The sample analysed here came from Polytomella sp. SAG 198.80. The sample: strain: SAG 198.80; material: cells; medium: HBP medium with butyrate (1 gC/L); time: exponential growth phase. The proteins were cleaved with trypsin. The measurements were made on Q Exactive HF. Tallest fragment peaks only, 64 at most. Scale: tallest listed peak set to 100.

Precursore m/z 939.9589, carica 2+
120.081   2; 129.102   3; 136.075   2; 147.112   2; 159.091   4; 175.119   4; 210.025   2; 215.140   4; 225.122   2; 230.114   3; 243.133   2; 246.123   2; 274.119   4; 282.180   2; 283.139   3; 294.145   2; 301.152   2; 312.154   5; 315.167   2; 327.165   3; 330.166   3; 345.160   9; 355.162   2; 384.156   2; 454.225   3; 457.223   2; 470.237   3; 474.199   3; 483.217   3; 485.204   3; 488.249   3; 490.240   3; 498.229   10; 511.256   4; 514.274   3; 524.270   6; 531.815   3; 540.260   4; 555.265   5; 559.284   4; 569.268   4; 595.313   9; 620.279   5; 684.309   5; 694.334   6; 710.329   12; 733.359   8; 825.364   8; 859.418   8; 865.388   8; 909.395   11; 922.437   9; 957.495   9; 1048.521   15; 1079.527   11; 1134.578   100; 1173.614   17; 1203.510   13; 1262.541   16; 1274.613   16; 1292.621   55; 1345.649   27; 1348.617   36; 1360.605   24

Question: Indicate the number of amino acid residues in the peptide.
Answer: Residues: 17.

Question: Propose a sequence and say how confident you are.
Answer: EISWAGTPVIDDATFEK, very strong, 99%

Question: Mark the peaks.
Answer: 120.081 [F immonium], 129.102 [y1-H2O], 147.112 [y1], 159.091 [W immonium], 215.140 [a2], 225.122 [b2-H2O], 230.114 [AGT internal], 243.133 [b2], 246.123 [SW-CO internal], 274.119 [SW internal], 312.154 [b3-H2O], 327.165 [AGTP internal], 330.166 [b3], 498.229 [b4-H2O], 524.270 [y4], 559.284 [y10-NH3++], 569.268 [b5-H2O], 595.313 [y5], 710.329 [y6], 825.364 [y7], 1134.578 [y10], 1274.613 [y12-H2O], 1292.621 [y12], 1345.649 [y13-H2O]

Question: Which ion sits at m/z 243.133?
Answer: It is b2 at m/z 243.133: the first 2 residues (EI), charge 1+.